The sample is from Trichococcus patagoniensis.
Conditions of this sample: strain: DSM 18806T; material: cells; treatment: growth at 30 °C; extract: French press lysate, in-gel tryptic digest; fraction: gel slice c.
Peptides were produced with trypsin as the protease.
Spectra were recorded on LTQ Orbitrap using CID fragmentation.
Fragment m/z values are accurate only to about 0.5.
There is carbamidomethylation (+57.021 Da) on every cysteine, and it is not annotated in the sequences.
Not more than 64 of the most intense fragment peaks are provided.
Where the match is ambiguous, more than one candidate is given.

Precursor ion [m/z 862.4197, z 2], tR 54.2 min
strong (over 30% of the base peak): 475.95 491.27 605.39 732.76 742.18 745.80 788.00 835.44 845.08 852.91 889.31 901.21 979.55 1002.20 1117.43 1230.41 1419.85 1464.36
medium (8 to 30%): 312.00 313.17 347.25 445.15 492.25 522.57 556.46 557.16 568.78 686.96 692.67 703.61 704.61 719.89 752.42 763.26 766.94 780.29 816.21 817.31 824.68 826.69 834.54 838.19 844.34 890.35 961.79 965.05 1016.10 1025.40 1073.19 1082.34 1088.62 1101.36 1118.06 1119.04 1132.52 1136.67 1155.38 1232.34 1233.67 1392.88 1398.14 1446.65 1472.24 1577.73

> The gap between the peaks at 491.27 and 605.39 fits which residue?
That is a gap of 114.12, so it matches asparagine (N) (residue mass 114.04).

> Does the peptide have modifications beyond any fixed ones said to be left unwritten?
Modifications to report: none.

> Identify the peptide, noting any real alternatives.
{"MQSFLDIFHNWSAK": "very strong, 99%"}

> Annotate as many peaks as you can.
y4 491.27; y5 605.39; y6 742.18; y7 889.31; y7 2+ 445.15; y8 1002.20; y9 1117.43; y10 1230.41; y12 1464.36; y12 2+ 732.76; b3 347.25; b7 835.44; b13 1577.73; y12-H2O 1446.65; b4-H2O 475.95; b9-H2O 1101.36; y4 13C 492.25; y7 13C 890.35